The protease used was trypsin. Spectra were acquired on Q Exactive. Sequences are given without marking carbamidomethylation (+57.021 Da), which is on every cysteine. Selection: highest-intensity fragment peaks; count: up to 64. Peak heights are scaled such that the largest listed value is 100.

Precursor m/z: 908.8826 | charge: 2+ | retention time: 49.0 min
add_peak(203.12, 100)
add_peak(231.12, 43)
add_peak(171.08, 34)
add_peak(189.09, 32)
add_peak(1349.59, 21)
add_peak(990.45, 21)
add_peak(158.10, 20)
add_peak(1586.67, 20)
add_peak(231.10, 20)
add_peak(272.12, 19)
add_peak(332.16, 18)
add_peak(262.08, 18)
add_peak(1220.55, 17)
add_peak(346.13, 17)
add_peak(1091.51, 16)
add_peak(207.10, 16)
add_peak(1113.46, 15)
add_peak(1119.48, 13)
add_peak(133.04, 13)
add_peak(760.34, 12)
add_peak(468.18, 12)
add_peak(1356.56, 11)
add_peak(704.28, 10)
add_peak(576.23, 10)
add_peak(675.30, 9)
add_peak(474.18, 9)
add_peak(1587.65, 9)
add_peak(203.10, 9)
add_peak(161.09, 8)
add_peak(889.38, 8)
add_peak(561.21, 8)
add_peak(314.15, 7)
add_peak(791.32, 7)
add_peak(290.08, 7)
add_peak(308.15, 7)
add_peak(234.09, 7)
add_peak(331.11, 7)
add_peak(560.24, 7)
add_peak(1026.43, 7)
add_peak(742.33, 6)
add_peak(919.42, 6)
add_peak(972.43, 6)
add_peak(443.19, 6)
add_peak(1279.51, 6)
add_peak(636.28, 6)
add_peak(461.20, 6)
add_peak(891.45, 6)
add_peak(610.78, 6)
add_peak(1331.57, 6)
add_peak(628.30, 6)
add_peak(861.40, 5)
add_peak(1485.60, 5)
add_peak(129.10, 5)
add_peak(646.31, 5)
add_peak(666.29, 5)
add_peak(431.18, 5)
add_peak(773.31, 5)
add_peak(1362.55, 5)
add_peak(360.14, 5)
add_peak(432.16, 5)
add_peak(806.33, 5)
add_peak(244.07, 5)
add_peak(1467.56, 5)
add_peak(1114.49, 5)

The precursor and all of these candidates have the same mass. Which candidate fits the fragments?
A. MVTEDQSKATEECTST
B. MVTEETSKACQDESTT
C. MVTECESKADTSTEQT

Which one? A, MVTEDQSKATEECTST. Matched fragment ions of the b and y series: 21 for A, 7 for B and 8 for C.

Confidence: confident
Peak assignments:
a2: 203.12
b2: 231.12
y2-H2O: 189.09
b12: 1349.59
b9: 990.45
y14: 1586.67
int. TE: 231.10
b3: 332.16
int. CT: 262.08
b11: 1220.55
int. TED: 346.13
b10: 1091.51
y2: 207.10
y10: 1113.46
C(cam) immonium: 133.04
y4: 468.18
y12: 1356.56
b6: 704.28
b5: 576.23
b12 2+: 675.30
int. TEDQ: 474.18
int. TE-CO: 203.10
b3-H2O: 314.15
b7: 791.32
int. EC: 290.08
y3: 308.15
int. CT-CO: 234.09
y9: 1026.43
b8: 919.42
b9-H2O: 972.43
b4-H2O: 443.19
b4: 461.20
b11 2+: 610.78
b12-H2O: 1331.57
y13: 1485.60
b12-H2O 2+: 666.29
int. ATEE: 431.18
b7-H2O: 773.31
int. TEE: 360.14
int. CT-H2O: 244.07
y13-H2O: 1467.56